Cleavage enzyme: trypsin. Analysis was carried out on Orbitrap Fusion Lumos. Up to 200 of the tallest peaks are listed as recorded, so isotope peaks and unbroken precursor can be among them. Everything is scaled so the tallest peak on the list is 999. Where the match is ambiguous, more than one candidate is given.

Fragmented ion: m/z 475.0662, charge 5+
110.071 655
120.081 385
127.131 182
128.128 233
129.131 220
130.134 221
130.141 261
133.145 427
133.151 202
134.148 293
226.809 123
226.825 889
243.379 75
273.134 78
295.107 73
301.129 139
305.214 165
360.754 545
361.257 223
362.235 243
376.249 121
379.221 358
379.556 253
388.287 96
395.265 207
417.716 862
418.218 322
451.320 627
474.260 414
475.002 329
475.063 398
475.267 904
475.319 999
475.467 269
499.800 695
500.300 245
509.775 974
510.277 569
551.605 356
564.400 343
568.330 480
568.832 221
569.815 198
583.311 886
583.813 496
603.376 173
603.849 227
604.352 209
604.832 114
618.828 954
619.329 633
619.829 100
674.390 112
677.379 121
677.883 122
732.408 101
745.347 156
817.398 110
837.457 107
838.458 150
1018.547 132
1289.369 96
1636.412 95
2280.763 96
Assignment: [TMTpro]-REEDLAFAHYN[Deamidated]LK[TMTpro]R
Confidence: 0.90
Calculated monoisotopic mass: 2370.2941 Da | Precursor error: +0.2 ppm | Share of listed intensity explained: 70% | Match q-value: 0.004 | Neutral mass: 2370.295 Da | Stretches of unproven order: R1-D4, L5-A6, Y10-N11, L12-R14
Marked peaks: 110.071 -> immonium H; 120.081 -> immonium F; 127.131 -> tag reporter; 128.128 -> tag reporter; 129.131 -> tag reporter; 130.134 -> tag reporter; 130.141 -> tag reporter; 133.145 -> tag reporter; 133.151 -> tag reporter; 134.148 -> tag reporter; 273.134 -> HY-CO internal; 301.129 -> HY internal; 305.214 -> tag ion; 360.754 -> y3++; 361.257 -> y3++ isotope; 379.221 -> y6+++; 379.556 -> y6+++ isotope; 417.716 -> b4++; 418.218 -> b4++ isotope; 475.063 -> parent^5; 475.267 -> parent^5 isotope; 475.467 -> parent^5 2nd isotope; 499.800 -> y5++; 500.300 -> y5++ isotope; 509.775 -> b6++; 510.277 -> b6++ isotope; 568.330 -> y6++; 568.832 -> y6++ isotope; 583.311 -> b7++; 583.813 -> b7++ isotope; 603.849 -> y7++; 604.352 -> y7++ isotope; 618.828 -> b8++; 619.329 -> b8++ isotope; 619.829 -> b8++ 2nd isotope; 677.379 -> y8++; 677.883 -> y8++ isotope; 817.398 -> b4-NH3; 1018.547 -> b6